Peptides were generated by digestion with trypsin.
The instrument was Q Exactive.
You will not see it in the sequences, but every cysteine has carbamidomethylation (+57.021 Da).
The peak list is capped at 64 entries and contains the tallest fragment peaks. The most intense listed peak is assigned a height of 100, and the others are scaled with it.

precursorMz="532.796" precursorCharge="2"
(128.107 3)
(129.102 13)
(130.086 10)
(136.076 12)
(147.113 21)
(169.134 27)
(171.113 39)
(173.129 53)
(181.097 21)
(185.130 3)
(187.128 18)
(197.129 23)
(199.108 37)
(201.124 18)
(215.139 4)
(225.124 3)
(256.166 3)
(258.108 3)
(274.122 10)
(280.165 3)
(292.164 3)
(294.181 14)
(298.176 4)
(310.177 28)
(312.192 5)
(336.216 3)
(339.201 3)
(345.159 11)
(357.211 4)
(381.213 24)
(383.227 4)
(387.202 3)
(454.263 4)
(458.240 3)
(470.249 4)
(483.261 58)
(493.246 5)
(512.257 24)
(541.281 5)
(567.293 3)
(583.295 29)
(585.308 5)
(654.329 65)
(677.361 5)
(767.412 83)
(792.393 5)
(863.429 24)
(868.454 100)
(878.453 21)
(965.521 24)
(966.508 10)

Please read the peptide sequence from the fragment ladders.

Given a precursor m/z of 532.796 and a charge of 2+, the neutral mass equals 1063.577 Da.

With water plus a proton (19.018) as the starting point, the y ladder from the C-terminus reads:
y1 147.113: +128.095 = K
y2 310.177: +163.064 = Y
y3 381.213: +71.036 = A
y4 512.257: +131.044 = M
y5 583.295: +71.038 = A
y6 654.329: +71.034 = A
y7 767.412: +113.083 = L/I
y8 868.454: +101.042 = T
y9 965.521: +97.067 = P
Step from the final y ion to the whole peptide (MH+): 99.06 = V

b series | from N-terminus | start H+ (1.007):
b2 197.129: +196.122 = a mass that would fit P + V
b3 298.176: +101.047 = T

The matched peptide is VPTLAAMAYK, calculated mass 1063.574 Da. The ladders do not distinguish L from I.

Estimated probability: 99%
Fragment assignments:
868.454: y8
767.412: y7
654.329: y6
483.261: y9(2+)
171.113: int PT-CO
199.108: int PT
583.295: y5
310.177: y2
169.134: a2
381.213: y3
512.257: y4
965.521: y9
197.129: b2
181.097: int PT-H2O
147.113: y1
294.181: int PTL-H2O
129.102: y1-H2O
136.076: imm. Y
345.159: int AAMA
274.122: int AAM
130.086: y1-NH3
312.192: int PTL
585.308: int PTLAAM
454.263: int PTLAA
298.176: b3
357.211: int TLAA
383.227: int PTLA
215.139: int TL
280.165: b3-H2O
256.166: int LAA
185.130: int LA
292.164: y2-H2O